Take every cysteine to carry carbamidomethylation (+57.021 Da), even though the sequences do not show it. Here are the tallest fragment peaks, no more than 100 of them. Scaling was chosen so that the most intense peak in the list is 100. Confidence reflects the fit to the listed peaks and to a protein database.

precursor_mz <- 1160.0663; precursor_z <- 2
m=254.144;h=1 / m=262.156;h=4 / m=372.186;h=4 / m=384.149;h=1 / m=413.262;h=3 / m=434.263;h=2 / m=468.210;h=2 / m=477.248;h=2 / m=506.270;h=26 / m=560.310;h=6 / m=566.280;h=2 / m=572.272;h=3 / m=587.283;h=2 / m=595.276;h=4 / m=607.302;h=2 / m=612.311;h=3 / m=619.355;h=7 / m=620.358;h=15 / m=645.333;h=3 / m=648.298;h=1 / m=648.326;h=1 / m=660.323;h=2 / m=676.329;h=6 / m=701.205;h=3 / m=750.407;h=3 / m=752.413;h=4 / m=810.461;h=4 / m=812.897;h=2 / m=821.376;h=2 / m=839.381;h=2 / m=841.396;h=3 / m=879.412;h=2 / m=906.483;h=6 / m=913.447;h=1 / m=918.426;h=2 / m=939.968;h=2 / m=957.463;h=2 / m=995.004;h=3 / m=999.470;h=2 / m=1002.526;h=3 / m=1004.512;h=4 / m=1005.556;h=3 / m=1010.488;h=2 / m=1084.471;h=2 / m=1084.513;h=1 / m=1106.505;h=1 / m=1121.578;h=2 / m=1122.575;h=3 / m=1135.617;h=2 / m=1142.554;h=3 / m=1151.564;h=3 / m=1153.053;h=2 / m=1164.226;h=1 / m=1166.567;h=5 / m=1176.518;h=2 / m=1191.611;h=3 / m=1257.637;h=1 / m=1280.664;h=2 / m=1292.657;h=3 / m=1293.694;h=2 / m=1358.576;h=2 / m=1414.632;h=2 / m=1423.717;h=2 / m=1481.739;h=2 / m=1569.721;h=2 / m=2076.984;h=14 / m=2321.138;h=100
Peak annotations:
| m/z | ion |
|---|---|
| 262.156 | y2 +SR |
| 506.270 | y4 +PF |
| 619.355 | y5 +L |
| 750.407 | y6 +M |
| 906.483 | y8 +GV |
| 1005.556 | y9 +V |
| 1292.657 | y12 +GTE |
| 1423.717 | y13 +M |
| 2076.984 | y19 |
| 676.329 | b6 |
| 839.381 | b7 +Y |
| 1084.471 | b10 +GMG |
| 1569.721 | b15 |
| 913.447 | y17-NH3²⁺ |
| 372.186 | b3-H2O |
| 587.283 | b5-H2O |
| 821.376 | b7-H2O |
| 1151.564 | p-NH3²⁺ |
Peptide candidates:
  EIFSQAYGMGTEVGVMLPFSR (near certain)
PTMs: none
Calculated monoisotopic mass: 2318.1075 Da
Error: +4.5 ppm
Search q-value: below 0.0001
Species: Flavobacterium johnsoniae
Residues whose order the peaks leave open: E1-I2, F3-A6, T11-E12, G14-V15, P18-F19, S20-R21

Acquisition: Organism: Flavobacterium johnsoniae. Conditions of this sample: medium: CYE medium. The proteins were cleaved with trypsin. The instrument used was timsTOF Pro.